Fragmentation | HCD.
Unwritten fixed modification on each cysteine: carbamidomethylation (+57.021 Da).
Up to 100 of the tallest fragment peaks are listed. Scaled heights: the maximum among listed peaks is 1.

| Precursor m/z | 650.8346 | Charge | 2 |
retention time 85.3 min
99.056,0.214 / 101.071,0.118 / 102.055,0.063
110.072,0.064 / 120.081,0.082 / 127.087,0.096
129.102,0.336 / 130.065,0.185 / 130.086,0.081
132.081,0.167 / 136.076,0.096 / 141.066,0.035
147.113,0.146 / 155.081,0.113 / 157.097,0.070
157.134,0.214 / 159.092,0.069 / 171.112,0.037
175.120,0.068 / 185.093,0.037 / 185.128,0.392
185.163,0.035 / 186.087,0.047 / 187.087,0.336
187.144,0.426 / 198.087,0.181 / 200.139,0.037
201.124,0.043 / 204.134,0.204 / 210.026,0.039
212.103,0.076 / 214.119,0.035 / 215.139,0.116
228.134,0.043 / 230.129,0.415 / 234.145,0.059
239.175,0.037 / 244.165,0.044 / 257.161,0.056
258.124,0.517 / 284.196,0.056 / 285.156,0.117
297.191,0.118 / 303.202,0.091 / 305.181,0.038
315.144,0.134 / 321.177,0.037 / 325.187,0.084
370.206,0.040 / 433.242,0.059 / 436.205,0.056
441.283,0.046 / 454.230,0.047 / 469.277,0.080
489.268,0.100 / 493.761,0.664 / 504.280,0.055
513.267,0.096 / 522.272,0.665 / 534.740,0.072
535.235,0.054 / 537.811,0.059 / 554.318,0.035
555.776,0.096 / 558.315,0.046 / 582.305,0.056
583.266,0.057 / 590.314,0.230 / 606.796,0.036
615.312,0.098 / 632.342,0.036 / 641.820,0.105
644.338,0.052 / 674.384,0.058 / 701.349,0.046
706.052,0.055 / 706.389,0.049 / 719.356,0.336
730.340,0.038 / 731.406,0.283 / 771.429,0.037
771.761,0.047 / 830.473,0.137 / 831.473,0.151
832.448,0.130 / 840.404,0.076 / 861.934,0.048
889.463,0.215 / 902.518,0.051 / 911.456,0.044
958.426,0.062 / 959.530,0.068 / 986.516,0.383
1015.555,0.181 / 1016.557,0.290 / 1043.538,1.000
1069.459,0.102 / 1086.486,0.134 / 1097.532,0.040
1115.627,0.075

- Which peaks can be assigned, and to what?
  147.113,y_1
204.134,y_2
303.202,y_3
489.268,y_5
590.314,y_6
719.356,y_7
832.448,y_8
889.463,y_9
986.516,y_10
493.761,y_10++
1043.538,y_11
522.272,y_11++
615.312,y_12++
258.124,b_2
315.144,b_3
582.305,b_6
1097.532,b_11
129.102,y_1-H2O
130.086,y_1-NH3
701.349,y_7-H2O
513.267,y_11-H2O++
606.796,y_12-NH3++
230.129,a_2
641.820,p-H2O++
127.087,int GP-CO
155.081,int GP
157.097,int VG
171.112,int GL
212.103,int GPG
325.187,int GPGL
102.055,imm. E
159.092,imm. W

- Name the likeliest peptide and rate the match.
  AWGPGLETGQ[+0.9840]VGK
Certainty: almost certain

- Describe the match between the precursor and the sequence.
  The error is +6.7 ppm relative to the theoretical m/z of 650.8302.